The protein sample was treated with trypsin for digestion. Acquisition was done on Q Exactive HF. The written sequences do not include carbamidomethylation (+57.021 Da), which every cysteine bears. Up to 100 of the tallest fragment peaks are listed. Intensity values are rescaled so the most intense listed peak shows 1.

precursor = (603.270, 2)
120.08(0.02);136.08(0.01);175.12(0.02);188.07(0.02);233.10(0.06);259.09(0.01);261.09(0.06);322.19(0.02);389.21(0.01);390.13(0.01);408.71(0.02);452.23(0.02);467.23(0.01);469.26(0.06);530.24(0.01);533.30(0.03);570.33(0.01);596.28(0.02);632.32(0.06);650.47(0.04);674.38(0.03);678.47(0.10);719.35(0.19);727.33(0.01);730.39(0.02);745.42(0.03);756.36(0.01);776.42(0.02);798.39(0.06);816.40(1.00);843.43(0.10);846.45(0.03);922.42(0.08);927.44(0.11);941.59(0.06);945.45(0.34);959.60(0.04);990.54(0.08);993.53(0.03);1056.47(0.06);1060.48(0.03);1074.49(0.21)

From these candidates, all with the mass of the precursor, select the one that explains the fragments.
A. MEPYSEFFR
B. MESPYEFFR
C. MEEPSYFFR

C - MEEPSYFFR.

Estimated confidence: secure, 99%
Fragment assignments:
- immonium F, 120.08
- immonium Y, 136.08
- y1, 175.12
- a2, 233.10
- int EE, 259.09
- b2, 261.09
- y2, 322.19
- b3, 390.13
- y6^2+, 408.71
- y3-17, 452.23
- y3, 469.26
- y4, 632.32
- y5, 719.35
- y6, 816.40
- y7-18, 927.44
- y7, 945.45
- y8, 1074.49
Probably co-isolated: VLVRPLPPSVAATLNQK [z=3] - y3 389.21, b6 678.47, y7 745.42, b9 959.60